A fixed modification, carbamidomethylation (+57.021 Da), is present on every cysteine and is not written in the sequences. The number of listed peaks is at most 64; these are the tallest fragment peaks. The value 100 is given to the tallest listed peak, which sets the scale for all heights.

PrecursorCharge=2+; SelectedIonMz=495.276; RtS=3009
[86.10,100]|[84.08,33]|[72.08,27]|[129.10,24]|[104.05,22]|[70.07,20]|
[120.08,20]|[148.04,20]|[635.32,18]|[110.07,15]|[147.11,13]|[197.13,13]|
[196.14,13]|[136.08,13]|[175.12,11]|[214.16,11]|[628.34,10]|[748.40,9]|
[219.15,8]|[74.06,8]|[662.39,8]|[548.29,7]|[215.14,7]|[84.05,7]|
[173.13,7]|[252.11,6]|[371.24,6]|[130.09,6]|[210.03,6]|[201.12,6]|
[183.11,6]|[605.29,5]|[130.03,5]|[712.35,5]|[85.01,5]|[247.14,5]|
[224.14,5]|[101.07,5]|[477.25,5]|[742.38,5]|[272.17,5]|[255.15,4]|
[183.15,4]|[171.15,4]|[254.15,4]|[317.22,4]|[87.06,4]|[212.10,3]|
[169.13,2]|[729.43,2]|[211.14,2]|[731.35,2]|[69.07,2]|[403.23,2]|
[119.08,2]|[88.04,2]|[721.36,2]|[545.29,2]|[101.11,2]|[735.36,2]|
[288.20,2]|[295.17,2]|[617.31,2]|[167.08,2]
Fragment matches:
| m/z | ion |
|---|---|
| 147.11 | y1 |
| 317.22 | y3 |
| 477.25 | y4 |
| 548.29 | y5 |
| 635.32 | y6 |
| 748.40 | y7 |
| 129.10 | y1-H2O |
| 130.09 | y1-NH3 |
| 617.31 | y6-H2O |
| 224.14 | b2-H2O |
| 712.35 | b7-H2O |
| 101.07 | a1 |
| 214.16 | a2 |
| 84.05 | Q-NH3 immonium |
| 84.08 | K-NH3 immonium |
| 86.10 | L/I immonium |
| 101.11 | K immonium |
Putative peptide: QLLSACGIK
ID confidence: 99%
PTMs: only the fixed ones | Monoisotopic mass: 988.5376 Da | Matched intensity: 43% | Cleavage: one end was not made by the enzyme

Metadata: Proteolysis was carried out with trypsin. The instrument in this experiment was Q Exactive.